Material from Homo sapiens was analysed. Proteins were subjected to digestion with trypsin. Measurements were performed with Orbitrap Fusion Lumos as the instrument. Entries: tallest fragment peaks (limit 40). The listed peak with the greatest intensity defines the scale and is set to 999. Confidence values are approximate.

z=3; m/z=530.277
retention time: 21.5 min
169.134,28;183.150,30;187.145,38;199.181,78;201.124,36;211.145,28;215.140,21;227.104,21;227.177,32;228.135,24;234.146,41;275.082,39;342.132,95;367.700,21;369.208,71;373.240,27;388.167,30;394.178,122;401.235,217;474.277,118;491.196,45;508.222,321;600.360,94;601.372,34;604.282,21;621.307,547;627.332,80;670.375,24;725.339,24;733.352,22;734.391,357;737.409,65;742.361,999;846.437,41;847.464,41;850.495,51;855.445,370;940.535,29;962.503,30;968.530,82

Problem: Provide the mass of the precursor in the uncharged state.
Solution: Evaluating 3 × (m/z − 1.00728) gives 1587.809 Da.

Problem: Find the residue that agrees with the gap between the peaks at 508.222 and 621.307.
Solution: Peak-to-peak difference 113.085; matches leucine or isoleucine (L/I), residue mass 113.084.

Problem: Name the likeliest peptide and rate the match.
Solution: {"RIMPEDIIINC(+57.02)SK": 0.99}

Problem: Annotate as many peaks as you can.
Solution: y(2) = 234.15; y(3) = 394.18; y(4) = 508.22; y(5) = 621.31; y(6) = 734.39; y(6)++ = 367.70; y(8) = 962.50; b(3) = 401.24; b(3)++ = 201.12; b(5) = 627.33; b(6) = 742.36; b(7) = 855.45; b(8) = 968.53; y(4)-NH3 = 491.20; y(5)-NH3 = 604.28; b(6)-NH3 = 725.34; a(3) = 373.24; a(8) = 940.54; internal II-CO = 199.18; internal PE = 227.10; internal II = 227.18; internal IN = 228.14; internal NC(+57.02) = 275.08; internal PED = 342.13; internal INC(+57.02) = 388.17

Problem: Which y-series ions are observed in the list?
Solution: y2, y3, y4, y5, y6 and y8.

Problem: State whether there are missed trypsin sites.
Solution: Uncut after R1; total 1.